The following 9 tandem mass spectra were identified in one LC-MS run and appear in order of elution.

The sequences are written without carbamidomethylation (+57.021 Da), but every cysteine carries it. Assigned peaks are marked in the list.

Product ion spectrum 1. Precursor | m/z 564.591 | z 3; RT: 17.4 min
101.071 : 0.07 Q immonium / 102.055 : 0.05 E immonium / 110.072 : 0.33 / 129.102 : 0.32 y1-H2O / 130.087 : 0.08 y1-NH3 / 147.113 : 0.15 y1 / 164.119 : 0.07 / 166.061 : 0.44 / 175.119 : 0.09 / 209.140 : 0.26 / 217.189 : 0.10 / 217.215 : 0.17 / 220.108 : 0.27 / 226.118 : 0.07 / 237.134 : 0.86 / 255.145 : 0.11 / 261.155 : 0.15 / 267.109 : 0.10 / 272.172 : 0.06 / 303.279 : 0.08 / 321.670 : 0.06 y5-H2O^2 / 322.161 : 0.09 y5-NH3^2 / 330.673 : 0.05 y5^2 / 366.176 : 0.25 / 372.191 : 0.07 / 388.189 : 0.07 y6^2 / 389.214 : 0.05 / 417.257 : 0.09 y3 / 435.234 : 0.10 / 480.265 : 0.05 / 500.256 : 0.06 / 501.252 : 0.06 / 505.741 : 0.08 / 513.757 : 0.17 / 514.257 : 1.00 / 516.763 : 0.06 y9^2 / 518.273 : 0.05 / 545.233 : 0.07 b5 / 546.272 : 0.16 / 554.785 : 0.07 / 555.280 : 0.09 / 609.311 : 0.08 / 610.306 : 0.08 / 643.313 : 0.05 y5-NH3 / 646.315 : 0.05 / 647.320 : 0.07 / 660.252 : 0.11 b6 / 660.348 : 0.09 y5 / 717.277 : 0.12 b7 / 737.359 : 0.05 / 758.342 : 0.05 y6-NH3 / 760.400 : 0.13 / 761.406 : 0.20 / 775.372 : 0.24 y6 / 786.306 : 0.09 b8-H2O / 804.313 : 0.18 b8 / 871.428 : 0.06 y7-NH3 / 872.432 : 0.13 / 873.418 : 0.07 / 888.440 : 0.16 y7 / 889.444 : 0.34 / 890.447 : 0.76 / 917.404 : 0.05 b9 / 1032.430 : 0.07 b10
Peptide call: RSDGEDGSLDQDNRK
Estimated probability: 99%

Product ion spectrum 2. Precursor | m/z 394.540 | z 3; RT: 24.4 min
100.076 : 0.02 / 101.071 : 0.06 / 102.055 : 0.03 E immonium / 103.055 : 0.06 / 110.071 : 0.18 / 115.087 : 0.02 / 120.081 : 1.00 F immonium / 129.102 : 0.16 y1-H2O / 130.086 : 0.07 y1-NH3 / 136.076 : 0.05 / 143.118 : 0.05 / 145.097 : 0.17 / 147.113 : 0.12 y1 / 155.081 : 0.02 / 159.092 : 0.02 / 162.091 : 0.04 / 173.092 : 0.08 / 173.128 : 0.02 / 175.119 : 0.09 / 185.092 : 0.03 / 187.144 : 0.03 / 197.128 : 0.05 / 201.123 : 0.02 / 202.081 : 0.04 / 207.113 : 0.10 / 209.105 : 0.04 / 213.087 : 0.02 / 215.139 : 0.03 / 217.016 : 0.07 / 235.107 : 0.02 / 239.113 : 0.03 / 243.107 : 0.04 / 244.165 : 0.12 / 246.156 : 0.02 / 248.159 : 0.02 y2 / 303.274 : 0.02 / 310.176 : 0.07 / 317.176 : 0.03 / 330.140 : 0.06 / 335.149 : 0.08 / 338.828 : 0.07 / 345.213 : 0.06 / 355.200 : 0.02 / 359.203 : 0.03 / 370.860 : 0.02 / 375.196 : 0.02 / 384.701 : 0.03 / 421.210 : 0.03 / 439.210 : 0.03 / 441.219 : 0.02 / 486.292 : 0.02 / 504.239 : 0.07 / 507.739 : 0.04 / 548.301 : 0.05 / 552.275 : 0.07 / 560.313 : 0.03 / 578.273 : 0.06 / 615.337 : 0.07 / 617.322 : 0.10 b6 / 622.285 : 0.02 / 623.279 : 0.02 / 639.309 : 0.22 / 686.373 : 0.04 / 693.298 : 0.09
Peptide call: TFLSPATSETK
Estimated probability: 85%

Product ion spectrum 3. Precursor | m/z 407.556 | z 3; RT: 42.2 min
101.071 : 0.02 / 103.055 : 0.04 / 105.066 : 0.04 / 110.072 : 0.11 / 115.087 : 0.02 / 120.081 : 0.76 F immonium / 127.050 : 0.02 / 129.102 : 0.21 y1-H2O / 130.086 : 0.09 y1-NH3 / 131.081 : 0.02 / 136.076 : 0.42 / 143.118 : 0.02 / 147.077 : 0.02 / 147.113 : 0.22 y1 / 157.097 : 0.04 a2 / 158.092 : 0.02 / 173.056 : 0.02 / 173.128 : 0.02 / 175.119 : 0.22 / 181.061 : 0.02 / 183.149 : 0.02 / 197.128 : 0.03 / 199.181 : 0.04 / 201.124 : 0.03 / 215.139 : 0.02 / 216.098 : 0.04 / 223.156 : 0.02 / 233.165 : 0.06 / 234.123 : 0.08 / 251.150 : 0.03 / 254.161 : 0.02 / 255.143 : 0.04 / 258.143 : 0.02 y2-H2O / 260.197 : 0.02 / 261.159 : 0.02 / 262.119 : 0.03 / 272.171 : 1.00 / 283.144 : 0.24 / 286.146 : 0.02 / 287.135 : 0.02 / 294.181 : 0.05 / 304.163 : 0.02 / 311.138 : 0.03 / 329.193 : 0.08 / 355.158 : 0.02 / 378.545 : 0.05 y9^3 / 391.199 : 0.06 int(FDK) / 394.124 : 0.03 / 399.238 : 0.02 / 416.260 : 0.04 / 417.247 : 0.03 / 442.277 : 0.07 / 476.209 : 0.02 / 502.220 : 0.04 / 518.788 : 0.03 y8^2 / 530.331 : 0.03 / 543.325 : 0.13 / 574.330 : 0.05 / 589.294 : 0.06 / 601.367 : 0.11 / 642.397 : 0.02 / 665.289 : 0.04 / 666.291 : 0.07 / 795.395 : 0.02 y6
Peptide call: SPLKEFDKEK
Estimated probability: 90%
Likely co-fragmented peptide: GDVTIGPR/2 at m/z 407.72, with b2 173.056, y1 175.119, y2 272.171, y3 329.193, y4 442.277, y5 543.325, y6 642.397

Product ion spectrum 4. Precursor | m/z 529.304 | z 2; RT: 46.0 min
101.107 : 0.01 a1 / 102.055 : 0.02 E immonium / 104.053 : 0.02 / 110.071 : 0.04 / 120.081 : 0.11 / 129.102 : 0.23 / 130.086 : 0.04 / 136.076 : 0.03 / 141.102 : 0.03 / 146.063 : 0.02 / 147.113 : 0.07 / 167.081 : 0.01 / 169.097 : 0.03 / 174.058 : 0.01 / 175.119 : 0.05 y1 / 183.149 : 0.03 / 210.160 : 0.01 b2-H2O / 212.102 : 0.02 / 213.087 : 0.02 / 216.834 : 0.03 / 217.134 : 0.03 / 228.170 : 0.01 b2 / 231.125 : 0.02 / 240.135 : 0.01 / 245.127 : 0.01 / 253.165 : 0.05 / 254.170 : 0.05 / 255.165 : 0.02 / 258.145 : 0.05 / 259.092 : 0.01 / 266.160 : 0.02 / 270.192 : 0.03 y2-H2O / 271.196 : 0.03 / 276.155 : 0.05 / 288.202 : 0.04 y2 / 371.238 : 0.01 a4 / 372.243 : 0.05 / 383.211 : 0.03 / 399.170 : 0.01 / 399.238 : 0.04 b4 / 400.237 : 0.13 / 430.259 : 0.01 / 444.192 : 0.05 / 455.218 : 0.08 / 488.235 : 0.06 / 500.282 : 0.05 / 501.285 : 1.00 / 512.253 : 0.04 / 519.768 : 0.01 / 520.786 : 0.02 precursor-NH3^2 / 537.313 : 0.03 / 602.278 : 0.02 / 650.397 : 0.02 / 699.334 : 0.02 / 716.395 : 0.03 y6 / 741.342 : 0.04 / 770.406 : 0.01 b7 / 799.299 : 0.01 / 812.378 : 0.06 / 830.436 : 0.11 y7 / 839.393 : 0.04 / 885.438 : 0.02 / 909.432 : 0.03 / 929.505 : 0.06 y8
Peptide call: KVNGEIEIR
Estimated probability: 90%

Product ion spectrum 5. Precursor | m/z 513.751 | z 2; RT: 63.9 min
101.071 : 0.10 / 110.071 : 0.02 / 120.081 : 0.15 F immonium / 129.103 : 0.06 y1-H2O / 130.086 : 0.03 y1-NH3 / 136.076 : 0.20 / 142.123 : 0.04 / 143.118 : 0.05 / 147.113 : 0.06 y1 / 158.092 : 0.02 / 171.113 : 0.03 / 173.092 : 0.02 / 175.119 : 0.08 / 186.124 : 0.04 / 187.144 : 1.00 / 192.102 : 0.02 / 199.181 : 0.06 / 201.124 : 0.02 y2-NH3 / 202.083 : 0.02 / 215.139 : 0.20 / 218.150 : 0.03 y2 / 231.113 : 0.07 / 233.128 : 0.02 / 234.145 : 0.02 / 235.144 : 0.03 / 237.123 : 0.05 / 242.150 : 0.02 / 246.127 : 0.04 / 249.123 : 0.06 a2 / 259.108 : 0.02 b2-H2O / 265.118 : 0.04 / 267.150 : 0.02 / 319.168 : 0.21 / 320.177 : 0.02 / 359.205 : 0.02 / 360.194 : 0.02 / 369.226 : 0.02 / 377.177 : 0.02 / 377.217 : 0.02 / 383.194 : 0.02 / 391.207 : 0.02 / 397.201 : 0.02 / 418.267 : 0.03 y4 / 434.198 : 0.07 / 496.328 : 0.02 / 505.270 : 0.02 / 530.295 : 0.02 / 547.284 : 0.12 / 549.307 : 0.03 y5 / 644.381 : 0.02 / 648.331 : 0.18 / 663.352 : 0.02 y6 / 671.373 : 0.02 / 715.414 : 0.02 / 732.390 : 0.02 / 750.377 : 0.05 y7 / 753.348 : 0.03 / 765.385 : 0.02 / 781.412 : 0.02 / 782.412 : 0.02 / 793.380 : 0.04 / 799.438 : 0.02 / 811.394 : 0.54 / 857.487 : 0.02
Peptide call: EFSNMVTAK
Estimated probability: 90%
Likely co-fragmented peptide: TIYTIDGSR/2 at m/z 513.27, with y1 175.119, b2 215.139, y4 434.198, y5 547.284, y6 648.331, y7 811.394

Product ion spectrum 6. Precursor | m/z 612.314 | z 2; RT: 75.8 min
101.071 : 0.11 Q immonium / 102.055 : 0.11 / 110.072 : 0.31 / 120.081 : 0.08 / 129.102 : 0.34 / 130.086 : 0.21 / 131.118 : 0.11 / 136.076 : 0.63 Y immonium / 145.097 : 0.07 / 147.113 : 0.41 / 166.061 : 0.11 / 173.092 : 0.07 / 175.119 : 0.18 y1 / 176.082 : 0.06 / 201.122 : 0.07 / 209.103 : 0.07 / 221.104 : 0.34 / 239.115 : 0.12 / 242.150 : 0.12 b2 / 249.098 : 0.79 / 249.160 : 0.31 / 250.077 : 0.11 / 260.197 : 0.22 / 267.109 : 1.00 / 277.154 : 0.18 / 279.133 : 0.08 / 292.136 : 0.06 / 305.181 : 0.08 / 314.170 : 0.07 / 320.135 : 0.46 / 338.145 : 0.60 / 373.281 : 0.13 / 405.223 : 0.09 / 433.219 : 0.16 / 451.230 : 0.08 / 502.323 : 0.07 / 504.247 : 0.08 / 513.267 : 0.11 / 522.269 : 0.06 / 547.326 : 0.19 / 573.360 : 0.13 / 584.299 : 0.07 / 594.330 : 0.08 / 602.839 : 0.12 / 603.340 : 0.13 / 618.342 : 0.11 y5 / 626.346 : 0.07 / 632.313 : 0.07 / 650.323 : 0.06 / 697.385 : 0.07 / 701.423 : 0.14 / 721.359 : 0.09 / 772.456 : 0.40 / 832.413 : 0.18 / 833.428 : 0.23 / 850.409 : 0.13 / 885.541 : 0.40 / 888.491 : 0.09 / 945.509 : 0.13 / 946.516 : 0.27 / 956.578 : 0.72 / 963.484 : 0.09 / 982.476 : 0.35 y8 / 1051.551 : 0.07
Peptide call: IQSNYMALQR
Estimated probability: 90%
Likely co-fragmented peptide: EHALAQAELLK/2 at m/z 611.84, with y1 147.113, y2 260.197, b2 267.109, b3 338.145, y3 373.281, b4 451.230, y4 502.323, b5 522.269, y5 573.360, b6 650.323, y6 701.423, b7 721.359, y7 772.456, b8 850.409, y8 885.541, y9 956.578, b9 963.484

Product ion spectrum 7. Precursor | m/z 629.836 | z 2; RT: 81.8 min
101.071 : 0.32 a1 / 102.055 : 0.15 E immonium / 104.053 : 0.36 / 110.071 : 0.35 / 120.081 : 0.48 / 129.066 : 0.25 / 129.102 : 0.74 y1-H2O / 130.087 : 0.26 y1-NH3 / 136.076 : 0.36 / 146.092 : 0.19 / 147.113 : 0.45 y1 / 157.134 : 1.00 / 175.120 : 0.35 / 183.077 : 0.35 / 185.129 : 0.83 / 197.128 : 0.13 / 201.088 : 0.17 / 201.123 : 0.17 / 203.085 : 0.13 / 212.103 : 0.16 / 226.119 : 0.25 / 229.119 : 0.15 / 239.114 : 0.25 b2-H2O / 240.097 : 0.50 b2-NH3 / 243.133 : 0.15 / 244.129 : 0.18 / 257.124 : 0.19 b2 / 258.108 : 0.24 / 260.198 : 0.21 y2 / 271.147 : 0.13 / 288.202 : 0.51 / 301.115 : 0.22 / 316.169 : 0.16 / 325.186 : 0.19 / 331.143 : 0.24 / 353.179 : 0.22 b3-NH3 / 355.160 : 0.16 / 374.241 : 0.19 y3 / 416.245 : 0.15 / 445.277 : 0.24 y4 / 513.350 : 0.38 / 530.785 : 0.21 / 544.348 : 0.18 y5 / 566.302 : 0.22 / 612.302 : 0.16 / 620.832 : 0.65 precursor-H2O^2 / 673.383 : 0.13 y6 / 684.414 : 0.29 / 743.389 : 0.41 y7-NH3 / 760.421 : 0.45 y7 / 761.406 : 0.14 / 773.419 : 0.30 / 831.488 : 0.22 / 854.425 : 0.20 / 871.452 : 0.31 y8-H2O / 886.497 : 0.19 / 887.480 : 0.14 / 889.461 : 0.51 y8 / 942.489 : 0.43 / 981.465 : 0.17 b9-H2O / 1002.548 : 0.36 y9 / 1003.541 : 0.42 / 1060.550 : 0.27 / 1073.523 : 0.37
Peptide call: QQIESEVANLK
Estimated probability: 99%

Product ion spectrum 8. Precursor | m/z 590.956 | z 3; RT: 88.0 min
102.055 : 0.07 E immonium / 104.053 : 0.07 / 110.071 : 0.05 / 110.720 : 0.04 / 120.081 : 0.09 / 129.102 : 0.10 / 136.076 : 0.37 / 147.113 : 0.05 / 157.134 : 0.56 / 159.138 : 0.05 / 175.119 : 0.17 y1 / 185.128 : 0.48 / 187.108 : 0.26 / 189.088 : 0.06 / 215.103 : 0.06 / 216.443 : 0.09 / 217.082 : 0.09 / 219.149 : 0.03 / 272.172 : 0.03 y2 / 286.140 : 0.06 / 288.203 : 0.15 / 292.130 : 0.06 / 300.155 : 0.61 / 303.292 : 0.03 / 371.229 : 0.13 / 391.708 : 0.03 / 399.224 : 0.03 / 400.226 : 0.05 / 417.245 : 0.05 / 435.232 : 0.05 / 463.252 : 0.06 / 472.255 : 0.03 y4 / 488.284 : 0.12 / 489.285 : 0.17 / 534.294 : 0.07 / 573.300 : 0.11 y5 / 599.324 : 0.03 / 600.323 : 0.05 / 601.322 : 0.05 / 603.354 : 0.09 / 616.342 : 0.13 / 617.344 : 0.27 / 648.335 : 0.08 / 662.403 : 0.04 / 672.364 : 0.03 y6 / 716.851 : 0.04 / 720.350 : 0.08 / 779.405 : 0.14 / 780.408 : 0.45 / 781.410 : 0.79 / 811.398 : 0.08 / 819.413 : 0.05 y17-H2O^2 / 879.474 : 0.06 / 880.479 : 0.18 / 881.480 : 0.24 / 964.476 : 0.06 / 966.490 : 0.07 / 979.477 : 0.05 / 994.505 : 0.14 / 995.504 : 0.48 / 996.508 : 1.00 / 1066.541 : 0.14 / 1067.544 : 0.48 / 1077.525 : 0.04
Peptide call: DGGEALVSPDGTVTEAPR
Estimated probability: 90%

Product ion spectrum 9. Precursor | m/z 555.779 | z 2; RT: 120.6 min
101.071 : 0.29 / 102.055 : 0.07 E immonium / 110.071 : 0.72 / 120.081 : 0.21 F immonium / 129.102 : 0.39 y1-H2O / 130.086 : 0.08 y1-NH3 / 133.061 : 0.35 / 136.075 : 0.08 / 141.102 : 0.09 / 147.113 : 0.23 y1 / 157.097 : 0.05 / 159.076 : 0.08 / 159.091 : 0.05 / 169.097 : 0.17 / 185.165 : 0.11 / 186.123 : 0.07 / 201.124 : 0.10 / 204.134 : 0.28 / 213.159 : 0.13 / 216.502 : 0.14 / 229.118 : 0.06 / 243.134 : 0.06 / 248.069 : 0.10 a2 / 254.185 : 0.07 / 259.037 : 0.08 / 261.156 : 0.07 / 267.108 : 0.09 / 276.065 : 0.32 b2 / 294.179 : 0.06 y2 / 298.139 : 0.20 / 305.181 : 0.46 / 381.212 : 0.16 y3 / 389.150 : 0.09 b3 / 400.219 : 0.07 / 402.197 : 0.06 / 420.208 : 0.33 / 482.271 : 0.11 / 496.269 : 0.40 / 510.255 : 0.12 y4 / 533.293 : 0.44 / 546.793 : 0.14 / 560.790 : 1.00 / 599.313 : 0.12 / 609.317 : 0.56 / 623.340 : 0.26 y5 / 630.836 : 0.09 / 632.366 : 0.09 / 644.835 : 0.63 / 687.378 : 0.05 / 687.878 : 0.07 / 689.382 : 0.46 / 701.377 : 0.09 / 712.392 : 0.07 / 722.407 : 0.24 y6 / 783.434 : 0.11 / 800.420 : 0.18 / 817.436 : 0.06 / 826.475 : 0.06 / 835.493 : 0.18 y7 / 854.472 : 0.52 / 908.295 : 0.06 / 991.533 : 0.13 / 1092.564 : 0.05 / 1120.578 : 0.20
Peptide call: DCLVLESFK
Estimated probability: 99%
Likely co-fragmented peptide: RLEAELAAHEPAIQGVLDTGK/4 at m/z 555.30, with y2 204.134, y3 305.181, y4 420.208, y5 533.293, b5 599.313, y7 689.382, b7 783.434, y8 817.436, b8 854.472, b9 991.533, b10 1120.578

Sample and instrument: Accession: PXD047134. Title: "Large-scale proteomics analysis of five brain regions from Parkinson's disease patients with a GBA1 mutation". Sample: Homo sapiens. Recorded for this sample: material: brain tissue; clinical group: idiopathic Parkinson's disease. Protease used: trypsin. Precursors were fragmented using HCD; instrument: Q Exactive HF.